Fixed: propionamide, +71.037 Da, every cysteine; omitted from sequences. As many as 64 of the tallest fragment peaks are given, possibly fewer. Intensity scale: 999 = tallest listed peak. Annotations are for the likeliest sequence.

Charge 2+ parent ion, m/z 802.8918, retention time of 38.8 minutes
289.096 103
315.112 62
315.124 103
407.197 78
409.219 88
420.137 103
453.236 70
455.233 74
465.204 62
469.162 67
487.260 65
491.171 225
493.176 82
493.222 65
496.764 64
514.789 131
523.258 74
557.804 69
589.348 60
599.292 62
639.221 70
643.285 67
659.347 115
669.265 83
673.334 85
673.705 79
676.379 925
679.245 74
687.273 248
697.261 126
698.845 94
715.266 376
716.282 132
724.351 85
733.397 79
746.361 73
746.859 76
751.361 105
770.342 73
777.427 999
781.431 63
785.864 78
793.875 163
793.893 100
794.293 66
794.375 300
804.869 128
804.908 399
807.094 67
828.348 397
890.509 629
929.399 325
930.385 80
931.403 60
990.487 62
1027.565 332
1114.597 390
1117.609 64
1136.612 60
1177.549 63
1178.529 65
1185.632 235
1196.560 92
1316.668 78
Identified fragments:
289.096: b2
409.219: y3
420.137: b3
465.204: b8(2+)
491.171: b4
557.804: y10(2+)
659.347: y6-NH3
676.379: y6
687.273: a6
697.261: b6-H2O
715.266: b6
777.427: y7
793.875: prec-H2O(2+)
794.375: prec-NH3(2+)
828.348: b7
890.509: y8
929.399: b8
1027.565: y9
1114.597: y10
1178.529: b11-H2O
1185.632: y11
1196.560: b11
1316.668: y12
Interpretation: NCMASHLTPAVYAR - high
Mods: only the fixed ones | Elemental formula: C68H109N21O20S2 | Calculated mass: 1603.7599 Da | Precursor error: +5.7 ppm | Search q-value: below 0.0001 | Protein match: Creatine kinase U-type, mitochondrial (CKMT1A, P12532) | Protein positions: 61-74 | Species: Homo sapiens | Measured neutral mass: 1603.769 Da | Peptide ends: one end was not made by the enzyme | Stretches of unproven order: N1-C2, P9-V11, Y12-R14

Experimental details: The sample analysed here came from Homo sapiens. Sample details: material: cerebral cortex; clinical group: Alzheimer disease; extract: sarkosyl-insoluble fraction. Digested with trypsin. Data were collected on timsTOF Pro.